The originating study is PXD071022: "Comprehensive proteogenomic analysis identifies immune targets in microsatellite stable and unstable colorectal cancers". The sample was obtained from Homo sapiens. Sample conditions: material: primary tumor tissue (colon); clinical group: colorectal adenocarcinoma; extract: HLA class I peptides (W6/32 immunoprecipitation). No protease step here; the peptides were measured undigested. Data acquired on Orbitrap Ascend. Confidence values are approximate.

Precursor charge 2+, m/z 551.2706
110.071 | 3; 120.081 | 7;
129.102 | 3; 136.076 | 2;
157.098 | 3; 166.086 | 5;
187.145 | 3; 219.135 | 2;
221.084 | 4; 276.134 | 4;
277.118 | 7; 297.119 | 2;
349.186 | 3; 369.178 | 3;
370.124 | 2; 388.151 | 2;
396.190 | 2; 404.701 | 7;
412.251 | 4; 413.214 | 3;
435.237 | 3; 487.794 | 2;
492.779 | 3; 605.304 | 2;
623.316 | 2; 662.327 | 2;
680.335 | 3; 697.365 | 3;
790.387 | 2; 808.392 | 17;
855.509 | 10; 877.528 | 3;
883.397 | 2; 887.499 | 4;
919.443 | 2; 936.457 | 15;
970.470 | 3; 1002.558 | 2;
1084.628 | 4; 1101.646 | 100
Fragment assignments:
110.071: Imm-H
120.081: Imm-F
157.098: a2
166.086: y1
276.134: y2-H2O
277.118: y2-NH3
396.190: b8-NH3++
404.701: b8++
435.237: b4
605.304: b6-H2O
623.316: b6
662.327: b7-H2O
680.335: b7
790.387: b8-H2O
808.392: b8
919.443: b9-NH3
936.457: b9
Top candidate: SPIHSTGQQF - 0.99
Modified residues: none
Precursor mass error: +1.4 ppm
Matched intensity: 34%
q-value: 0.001
Protein: DDB1- and CUL4-associated factor 11 (DCAF11, Q8TEB1)
Observed mass: 1100.527 Da